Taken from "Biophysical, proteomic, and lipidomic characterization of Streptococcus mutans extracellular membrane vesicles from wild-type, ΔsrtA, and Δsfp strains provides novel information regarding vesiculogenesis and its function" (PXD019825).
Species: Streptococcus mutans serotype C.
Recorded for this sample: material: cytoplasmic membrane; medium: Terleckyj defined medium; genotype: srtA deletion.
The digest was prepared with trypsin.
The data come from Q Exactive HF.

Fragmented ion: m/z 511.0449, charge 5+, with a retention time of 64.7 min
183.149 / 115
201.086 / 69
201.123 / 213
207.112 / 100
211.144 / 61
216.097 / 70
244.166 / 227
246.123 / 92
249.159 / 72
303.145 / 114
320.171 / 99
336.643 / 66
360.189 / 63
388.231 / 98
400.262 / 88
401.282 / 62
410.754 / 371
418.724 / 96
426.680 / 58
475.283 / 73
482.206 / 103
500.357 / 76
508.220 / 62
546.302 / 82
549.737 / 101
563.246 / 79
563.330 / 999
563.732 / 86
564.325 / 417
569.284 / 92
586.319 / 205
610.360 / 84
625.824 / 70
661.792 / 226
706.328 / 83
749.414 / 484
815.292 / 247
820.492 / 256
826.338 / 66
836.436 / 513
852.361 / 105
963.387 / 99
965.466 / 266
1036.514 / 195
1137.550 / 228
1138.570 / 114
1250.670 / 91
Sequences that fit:
- SAQSFEHVDHYLTAESWYRPK (prob. 90%)
Monoisotopic mass: 2550.1928 Da
Mass error: -1.8 ppm
Share of listed intensity explained: 48%
Bonds covered: 9 of 20
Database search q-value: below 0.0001
Source protein: Glucosyltransferase-I (gtfB, P08987)
Position in protein: 229-249
Organism: Streptococcus mutans
Measured neutral mass: 2550.188 Da
Residues whose order the peaks leave open: S1-Y11, P20-K21
Ion assignments:
183.149 / 115 = ?
201.086 / 69 = internal AE
201.123 / 213 = ?
207.112 / 100 = ?
211.144 / 61 = ?
216.097 / 70 = internal QS
244.166 / 227 = y2+
246.123 / 92 = ?
249.159 / 72 = ?
303.145 / 114 = ?
320.171 / 99 = internal YR
336.643 / 66 = ?
360.189 / 63 = ?
388.231 / 98 = ?
400.262 / 88 = y3+
401.282 / 62 = ?
410.754 / 371 = ?
418.724 / 96 = y6++
426.680 / 58 = ?
475.283 / 73 = ?
482.206 / 103 = ?
500.357 / 76 = ?
508.220 / 62 = ?
546.302 / 82 = y4-NH3+
549.737 / 101 = ?
563.246 / 79 = ?
563.330 / 999 = y4+
563.732 / 86 = ?
564.325 / 417 = ?
569.284 / 92 = y9++
586.319 / 205 = ?
610.360 / 84 = ?
625.824 / 70 = y10++
661.792 / 226 = ?
706.328 / 83 = ?
749.414 / 484 = y5+
815.292 / 247 = ?
820.492 / 256 = ?
826.338 / 66 = ?
836.436 / 513 = y6+
852.361 / 105 = ?
963.387 / 99 = ?
965.466 / 266 = y7+
1036.514 / 195 = y8+
1137.550 / 228 = y9+
1138.570 / 114 = ?
1250.670 / 91 = y10+